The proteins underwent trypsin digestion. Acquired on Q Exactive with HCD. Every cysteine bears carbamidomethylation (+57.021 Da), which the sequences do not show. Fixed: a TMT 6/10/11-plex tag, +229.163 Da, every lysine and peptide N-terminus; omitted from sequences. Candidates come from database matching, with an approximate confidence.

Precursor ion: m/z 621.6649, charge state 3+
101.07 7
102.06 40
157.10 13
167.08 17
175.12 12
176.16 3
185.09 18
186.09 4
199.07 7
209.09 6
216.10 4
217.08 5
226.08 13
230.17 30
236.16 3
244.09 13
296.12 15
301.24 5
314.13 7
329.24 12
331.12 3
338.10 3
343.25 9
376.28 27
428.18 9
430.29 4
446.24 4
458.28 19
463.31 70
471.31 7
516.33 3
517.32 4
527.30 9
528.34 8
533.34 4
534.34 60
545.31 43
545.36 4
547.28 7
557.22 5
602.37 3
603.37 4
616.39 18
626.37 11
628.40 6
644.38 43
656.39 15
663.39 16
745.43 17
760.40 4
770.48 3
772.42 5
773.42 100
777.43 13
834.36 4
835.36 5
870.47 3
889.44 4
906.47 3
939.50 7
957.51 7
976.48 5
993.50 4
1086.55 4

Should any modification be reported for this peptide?
No, there is none to report.

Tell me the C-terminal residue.
Lysine (K)

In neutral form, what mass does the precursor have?
The value is 1861.973 Da, the product of (m/z − 1.00728) and 3.

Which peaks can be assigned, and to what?
imm(E) 102.06; internal PS-CO 157.10; internal PS-H2O 167.08; internal PS 185.09; internal ES-H2O 199.07; internal EN-CO 216.10; internal ES 217.08; internal EN-H2O 226.08; whole tag 230.17; internal EN 244.09; internal EPS-H2O 296.12; a1 301.24; internal EPS 314.13; b1 329.24; internal SEN 331.12; y1 376.28; internal PSEN 428.18; a2 430.29; b2 458.28; y2 463.31; y3-H2O 516.33; a3 517.32; b3-H2O 527.30; y3 534.34; b3 545.31; internal PSENE 557.22; a4 616.39; b4-H2O 626.37; b4 644.38; y4 663.39; a5 745.43; y5-NH3 760.40; b5 773.42; y5 777.43; b6 870.47; y6-NH3 889.44; y6 906.47; b7-H2O 939.50; b7 957.51; y7-NH3 976.48; y7 993.50; b8 1086.55

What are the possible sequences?
VESVEPSENEASK 0.99
Looks chimeric with: LQGQLEQGDDTAAER (3+, m/z 620.65): y1 175.12; y4 446.24; b2 471.31; b3 528.34; y5 547.28; b4 656.39; y8 834.36